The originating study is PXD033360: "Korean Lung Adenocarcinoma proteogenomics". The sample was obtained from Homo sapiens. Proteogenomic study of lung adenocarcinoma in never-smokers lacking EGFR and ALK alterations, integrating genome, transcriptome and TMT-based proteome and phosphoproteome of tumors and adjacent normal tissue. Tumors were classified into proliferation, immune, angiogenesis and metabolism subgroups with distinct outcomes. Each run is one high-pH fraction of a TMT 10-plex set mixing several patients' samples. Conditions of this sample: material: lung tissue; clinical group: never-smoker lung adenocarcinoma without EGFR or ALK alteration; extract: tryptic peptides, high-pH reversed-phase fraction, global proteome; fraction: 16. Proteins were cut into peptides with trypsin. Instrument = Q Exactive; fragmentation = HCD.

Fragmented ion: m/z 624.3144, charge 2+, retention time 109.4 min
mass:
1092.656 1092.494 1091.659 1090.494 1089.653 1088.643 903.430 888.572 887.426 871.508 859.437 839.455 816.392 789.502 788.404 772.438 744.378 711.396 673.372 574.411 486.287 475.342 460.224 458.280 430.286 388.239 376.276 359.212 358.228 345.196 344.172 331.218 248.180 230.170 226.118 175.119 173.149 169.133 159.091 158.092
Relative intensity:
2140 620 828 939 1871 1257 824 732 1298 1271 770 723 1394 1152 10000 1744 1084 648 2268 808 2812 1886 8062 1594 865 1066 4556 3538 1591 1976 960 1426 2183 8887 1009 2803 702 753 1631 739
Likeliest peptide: (+229.16)-DDPTTGAWR
Match probability: 99%
Modified residues: a TMT 6/10/11-plex tag on the N-terminus
Elemental formula: C51[13C]4H83N14[15N]O18
Mass error: -0.2 ppm
Matched intensity: 48%
Bonds covered: 5 of 8
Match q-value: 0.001
Observed mass: 1246.614 Da
Matched peaks: 158.092 y1-NH3 | 159.091 immonium W | 175.119 y1 | 230.170 intact tag | 344.172 y2-NH3 | 345.196 b1 | 460.224 b2 | 788.404 y7 | 816.392 b6 | 859.437 a7 | 887.426 b7 | 903.430 y8
Likely interfering peptide: (+229.16)-EVSQVVK(+229.16)/2 at m/z 623.89, with 376.276 y1 | 458.280 b2 | 475.342 y2 | 574.411 y3 | 673.372 b4 | 772.438 b5 | 789.502 y5 | 871.508 b6 | 888.572 y6